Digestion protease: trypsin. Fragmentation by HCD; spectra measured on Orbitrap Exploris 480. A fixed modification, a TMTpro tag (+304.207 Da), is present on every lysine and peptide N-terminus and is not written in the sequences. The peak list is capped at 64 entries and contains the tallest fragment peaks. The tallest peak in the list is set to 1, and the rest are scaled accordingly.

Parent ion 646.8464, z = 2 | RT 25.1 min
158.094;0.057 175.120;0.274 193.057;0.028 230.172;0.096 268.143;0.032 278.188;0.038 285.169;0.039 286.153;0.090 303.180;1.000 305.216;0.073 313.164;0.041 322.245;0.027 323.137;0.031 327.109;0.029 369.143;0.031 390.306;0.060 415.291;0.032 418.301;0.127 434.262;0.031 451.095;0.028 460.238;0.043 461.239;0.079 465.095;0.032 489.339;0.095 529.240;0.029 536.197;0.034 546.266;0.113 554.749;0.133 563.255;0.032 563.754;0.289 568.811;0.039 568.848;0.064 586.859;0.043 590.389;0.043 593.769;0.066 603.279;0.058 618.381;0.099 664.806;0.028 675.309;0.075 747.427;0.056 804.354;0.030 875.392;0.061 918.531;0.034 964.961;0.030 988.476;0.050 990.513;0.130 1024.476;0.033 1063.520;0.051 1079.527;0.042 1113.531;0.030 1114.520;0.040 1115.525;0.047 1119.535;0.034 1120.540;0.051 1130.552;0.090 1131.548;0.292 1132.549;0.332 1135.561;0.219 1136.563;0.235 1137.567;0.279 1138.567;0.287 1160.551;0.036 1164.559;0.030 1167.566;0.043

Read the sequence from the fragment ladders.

The precursor m/z of 646.8464 at charge 2+ translates to a neutral mass of 1291.678 Da.

y fragments, read from the C-terminus, starting with one water and one proton (19.018):
y1 175.120: +156.102 = R
y2 303.180: +128.060 = Q
y4 546.266: +243.086 = a gap that could be D + Q, or E + N, or G + W
y5 675.309: +129.043 = E
y6 804.354: +129.045 = E
y7 875.392: +71.038 = A
Delta mass, final y ion to intact peptide (MH+): 417.29 = L/I with the terminal +304.21

The b ions, taken from the N-terminus, build up from a proton (1.007):
b1 418.301: +417.294 = L/I with the terminal +304.21
b2 489.339: +71.038 = A
b3 618.381: +129.042 = E
b4 747.427: +129.046 = E
b6 990.513: +243.086 = a gap that could be D + Q, or E + N, or G + W
Spacing between the final b ion and MH+ minus water: 284.16 = a gap that could be Q + R

Result: LAEE(243.086 Da)QR, incomplete where a mass is shown. L stands for leucine or isoleucine, which have the same mass.

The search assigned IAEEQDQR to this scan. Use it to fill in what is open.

The gap of 243.086 is QD, calculated 243.086.
The peptide's calculated mass is 1291.669 Da.

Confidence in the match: high, 99%
Fragment annotation:
| m/z | ion |
|---|---|
| 158.094 | y1-NH3 |
| 175.120 | y1 |
| 285.169 | y2-H2O |
| 286.153 | y2-NH3 |
| 303.180 | y2 |
| 305.216 | cleaved tag |
| 390.306 | a1 |
| 418.301 | b1 |
| 489.339 | b2 |
| 529.240 | y4-NH3 |
| 546.266 | y4 |
| 590.389 | a3 |
| 618.381 | b3 |
| 675.309 | y5 |
| 747.427 | b4 |
| 804.354 | y6 |
| 875.392 | y7 |
| 990.513 | b6 |